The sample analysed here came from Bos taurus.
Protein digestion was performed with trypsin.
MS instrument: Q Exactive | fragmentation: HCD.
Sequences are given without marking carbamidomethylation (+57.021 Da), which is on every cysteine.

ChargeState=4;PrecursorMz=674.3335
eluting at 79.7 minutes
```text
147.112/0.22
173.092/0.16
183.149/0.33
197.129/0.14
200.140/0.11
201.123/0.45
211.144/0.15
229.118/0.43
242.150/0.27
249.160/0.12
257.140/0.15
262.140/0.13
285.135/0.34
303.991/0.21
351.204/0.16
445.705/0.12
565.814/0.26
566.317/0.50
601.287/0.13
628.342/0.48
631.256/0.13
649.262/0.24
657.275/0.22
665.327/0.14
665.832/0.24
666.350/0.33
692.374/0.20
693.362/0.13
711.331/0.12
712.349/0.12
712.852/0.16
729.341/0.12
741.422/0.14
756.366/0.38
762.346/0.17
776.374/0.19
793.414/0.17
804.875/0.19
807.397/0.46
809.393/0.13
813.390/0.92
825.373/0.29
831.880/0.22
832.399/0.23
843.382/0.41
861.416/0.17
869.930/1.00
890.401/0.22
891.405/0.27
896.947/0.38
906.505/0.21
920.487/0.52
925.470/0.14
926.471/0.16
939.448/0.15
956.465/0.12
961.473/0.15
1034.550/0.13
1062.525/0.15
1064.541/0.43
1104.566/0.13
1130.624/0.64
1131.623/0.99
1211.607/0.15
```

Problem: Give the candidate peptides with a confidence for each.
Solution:
1. QLTEEQNILNSSFQHAAHQLEEK, probability 99%

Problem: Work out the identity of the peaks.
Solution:
147.11 y1
925.47 y8
1062.53 y9
712.85 y12^2+
756.37 y13^2+
813.39 y14^2+
869.93 y15^2+
926.47 y16^2+
242.15 b2
601.29 b5
729.34 b6
843.38 b7
956.47 b8
628.34 y5-H2O
804.88 y14-NH3^2+
861.42 y15-NH3^2+
711.33 b6-H2O
825.37 b7-H2O
939.45 b8-NH3
Probable second peptide in the scan: AGGSASAM(+15.99)LQPLLDNQVGFK (3+), giving y3 351.20, b8 649.26, y6 692.37, b9 762.35, y7 807.40, b10 890.40, y8 920.49, y10 1130.62